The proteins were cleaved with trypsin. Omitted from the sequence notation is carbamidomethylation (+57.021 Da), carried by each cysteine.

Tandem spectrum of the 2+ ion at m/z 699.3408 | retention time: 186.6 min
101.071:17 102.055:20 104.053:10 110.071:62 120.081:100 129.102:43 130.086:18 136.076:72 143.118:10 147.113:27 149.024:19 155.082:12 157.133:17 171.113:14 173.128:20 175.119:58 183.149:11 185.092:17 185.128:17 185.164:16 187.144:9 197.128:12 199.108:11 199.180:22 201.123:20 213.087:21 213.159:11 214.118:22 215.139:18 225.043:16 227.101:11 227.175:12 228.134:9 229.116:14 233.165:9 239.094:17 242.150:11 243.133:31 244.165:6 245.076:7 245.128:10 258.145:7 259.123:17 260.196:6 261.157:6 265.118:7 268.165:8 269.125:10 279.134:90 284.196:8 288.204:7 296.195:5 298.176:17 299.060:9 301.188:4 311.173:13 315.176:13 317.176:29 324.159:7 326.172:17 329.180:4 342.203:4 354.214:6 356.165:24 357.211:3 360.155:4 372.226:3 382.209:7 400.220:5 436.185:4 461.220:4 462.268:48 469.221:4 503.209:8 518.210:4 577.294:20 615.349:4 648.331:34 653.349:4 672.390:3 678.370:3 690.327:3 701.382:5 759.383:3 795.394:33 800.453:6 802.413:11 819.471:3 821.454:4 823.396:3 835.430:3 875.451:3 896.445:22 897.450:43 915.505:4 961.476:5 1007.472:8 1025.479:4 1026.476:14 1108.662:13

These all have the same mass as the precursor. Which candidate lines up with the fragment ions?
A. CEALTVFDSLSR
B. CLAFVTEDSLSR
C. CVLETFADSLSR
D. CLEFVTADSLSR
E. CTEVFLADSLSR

The peptide is CVLETFADSLSR (C).

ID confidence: 99%
Identified fragments: 175.119 y1+, 462.268 y4+, 577.294 y5+, 648.331 y6+, 795.394 y7+, 896.445 y8+, 1025.479 y9+, 245.128 y2-NH3+, 1007.472 y9-H2O+, 690.327 parent-H2O++, 342.203 internal-VLE, 102.055 imm(E), 120.081 imm(F)